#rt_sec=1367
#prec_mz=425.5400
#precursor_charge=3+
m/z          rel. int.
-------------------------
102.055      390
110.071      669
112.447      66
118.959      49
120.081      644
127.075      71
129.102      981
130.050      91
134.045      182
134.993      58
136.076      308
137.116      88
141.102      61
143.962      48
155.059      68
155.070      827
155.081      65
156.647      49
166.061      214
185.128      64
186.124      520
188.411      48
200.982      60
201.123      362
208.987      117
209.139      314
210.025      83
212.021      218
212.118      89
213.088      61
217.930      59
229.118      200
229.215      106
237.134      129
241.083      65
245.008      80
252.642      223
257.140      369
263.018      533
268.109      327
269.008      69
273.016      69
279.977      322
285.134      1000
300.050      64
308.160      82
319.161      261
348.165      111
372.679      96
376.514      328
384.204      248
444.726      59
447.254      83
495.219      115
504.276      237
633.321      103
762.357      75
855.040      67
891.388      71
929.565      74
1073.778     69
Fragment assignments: imm(E) 102.055; imm(H) 110.071; imm(F) 120.081; y1 134.045; y5(2+) 252.642; a2 257.140; b2 285.134; y6-H2O(2+) 308.160; y3 319.161; y7-H2O(2+) 372.679; y10(3+) 376.514; b3 384.204; y4 447.254; internal HVEE 495.219; y5 504.276; y6 633.321; y7 762.357; y8 891.388
Peptide: FHVEEEGKGKD - 0.99
Theoretical neutral mass: 1273.5939 Da
Error: +3.4 ppm
Share of listed intensity explained: 41%

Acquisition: The sample comes from Homo sapiens. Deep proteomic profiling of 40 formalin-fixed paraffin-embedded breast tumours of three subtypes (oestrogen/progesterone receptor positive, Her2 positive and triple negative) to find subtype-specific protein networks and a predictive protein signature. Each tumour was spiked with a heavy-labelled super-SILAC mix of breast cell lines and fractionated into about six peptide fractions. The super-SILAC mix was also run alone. Recorded for this sample: material: breast tumour tissue (FFPE) spiked with super-SILAC mix. Fragmentation = HCD.